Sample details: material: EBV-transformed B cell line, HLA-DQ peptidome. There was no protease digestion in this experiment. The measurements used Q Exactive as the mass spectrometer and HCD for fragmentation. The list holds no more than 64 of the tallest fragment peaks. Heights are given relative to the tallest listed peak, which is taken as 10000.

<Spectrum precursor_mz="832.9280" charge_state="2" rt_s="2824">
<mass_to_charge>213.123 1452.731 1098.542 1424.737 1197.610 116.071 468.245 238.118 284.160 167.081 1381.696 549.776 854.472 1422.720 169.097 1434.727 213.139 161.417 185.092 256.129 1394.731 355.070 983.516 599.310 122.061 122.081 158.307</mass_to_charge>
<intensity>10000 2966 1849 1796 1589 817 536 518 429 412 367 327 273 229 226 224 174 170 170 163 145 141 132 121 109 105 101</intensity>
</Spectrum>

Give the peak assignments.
{"y1+": 116.071, "y2+": 213.123, "y5+": 468.245, "b2+": 185.092, "b3+": 284.160, "b8+": 854.472, "b9+": 983.516, "b10+": 1098.542, "b10++": 549.776, "b11+": 1197.610, "b11++": 599.310, "b13+": 1381.696, "b14+": 1452.731, "b2-H2O+": 167.081, "b14-H2O+": 1434.727, "a14+": 1424.737, "int. AP": 169.097, "int. PSA-H2O": 238.118, "int. PSA": 256.129}

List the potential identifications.
SPVVVRTDEDVPSAPP - 0.99

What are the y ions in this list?
y1, y2 and y5.

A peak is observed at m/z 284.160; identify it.
The peak at m/z 284.160 belongs to b3+, i.e. the first 3 residues (SPV), charge 1+.

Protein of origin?
Receptor-type tyrosine-protein phosphatase S (PTPRS, Q13332), residues 709 to 724.

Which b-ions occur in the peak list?
b2, b3, b8, b9, b10, b11, b13 and b14.